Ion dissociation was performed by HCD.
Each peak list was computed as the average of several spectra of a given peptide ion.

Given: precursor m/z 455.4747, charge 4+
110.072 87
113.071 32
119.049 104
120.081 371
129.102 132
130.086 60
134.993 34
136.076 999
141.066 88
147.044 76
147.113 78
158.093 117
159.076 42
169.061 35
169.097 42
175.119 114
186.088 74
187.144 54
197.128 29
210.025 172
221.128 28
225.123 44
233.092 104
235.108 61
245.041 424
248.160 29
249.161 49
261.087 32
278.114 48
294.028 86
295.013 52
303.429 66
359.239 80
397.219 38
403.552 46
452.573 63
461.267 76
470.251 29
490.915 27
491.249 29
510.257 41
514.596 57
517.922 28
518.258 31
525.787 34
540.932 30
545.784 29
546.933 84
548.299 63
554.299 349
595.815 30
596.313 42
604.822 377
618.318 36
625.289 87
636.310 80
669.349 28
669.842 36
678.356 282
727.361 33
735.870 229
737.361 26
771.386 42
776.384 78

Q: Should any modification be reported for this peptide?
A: None.

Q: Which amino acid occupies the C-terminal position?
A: Arginine (R)

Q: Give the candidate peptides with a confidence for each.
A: YNADFTGEKYRDIAR
Chance of being right: 99%

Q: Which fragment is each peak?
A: 120.081 F immonium | 136.076 Y immonium | 141.066 internal-TG-H2O | 158.093 y1-NH3 | 159.076 internal-TG | 175.119 y1 | 186.088 internal-NA | 261.087 b2-NH3 | 278.114 b2 | 359.239 y3 | 397.219 y6²⁺ | 403.552 y10³⁺ | 452.573 y11³⁺ | 461.267 y7²⁺ | 490.915 y12³⁺ | 491.249 y12³⁺ isotope | 514.596 y13³⁺ | 525.787 y8²⁺ | 545.784 y9-NH3²⁺ | 554.299 y9²⁺ | 595.815 y10-H2O²⁺ | 596.313 y10-NH3²⁺ | 604.822 y10²⁺ | 669.349 y11-H2O²⁺ | 669.842 y11-NH3²⁺ | 678.356 y11²⁺ | 727.361 y12-NH3²⁺ | 735.870 y12²⁺ | 771.386 y13²⁺